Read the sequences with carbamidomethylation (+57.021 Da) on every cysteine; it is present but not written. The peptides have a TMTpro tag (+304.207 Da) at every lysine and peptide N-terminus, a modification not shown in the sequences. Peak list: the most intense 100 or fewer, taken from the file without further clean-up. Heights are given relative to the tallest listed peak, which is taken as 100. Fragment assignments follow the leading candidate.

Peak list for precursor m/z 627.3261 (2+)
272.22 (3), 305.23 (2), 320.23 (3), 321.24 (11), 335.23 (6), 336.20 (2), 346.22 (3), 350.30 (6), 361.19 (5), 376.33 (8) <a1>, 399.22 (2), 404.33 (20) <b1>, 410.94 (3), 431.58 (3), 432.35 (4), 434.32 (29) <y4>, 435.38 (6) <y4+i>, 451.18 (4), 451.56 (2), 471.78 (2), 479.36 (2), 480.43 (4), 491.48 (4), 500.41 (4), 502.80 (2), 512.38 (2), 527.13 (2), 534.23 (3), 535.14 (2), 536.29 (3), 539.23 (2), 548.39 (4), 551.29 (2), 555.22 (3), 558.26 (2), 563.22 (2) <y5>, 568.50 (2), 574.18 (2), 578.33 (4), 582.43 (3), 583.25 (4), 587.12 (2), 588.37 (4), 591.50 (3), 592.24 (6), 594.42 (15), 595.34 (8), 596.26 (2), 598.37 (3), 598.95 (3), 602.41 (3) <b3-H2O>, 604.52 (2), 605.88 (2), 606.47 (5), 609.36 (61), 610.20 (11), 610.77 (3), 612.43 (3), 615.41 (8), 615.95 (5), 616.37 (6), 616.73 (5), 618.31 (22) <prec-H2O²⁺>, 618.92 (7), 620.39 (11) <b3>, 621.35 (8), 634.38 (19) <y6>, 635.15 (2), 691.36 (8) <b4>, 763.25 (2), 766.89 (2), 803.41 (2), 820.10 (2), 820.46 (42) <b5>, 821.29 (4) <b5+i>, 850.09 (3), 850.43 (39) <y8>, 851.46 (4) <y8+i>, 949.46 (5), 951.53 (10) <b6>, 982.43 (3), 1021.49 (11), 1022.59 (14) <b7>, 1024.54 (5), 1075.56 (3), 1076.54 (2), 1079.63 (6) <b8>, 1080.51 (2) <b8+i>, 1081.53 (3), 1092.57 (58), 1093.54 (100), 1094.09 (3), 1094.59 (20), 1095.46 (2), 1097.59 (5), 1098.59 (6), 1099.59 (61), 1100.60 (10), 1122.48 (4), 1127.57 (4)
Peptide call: VSEAEMAGR
Assignment confidence: 0.99
Error: -2.4 ppm; Share of listed intensity explained: 29%; Bonds covered: 7 of 8; From protein: Fibulin-2 (FBLN2, P98095); Neutral mass: 1252.638 Da

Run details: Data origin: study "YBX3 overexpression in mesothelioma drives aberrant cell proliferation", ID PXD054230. The sample was sourced from Homo sapiens. OOPS (AGPC phase partition) interfaces and inputs solubilised in RapiGest, reduced, alkylated, trypsin digested, TMTpro labelled, high-pH reverse-phase fractionated; nano-LC C18 on Orbitrap Eclipse, DDA with TMT MS2/MS3. Conditions of this sample: material: cultured cells; extract: OOPS interface (RNA-bound proteins); mixed conditions: mesothelioma patient-derived cell lines 7T, 8T, 13T and healthy primary control cells. Protease: trypsin. Fragmentation | CID. Expect fragment mass errors of up to 0.5 m/z.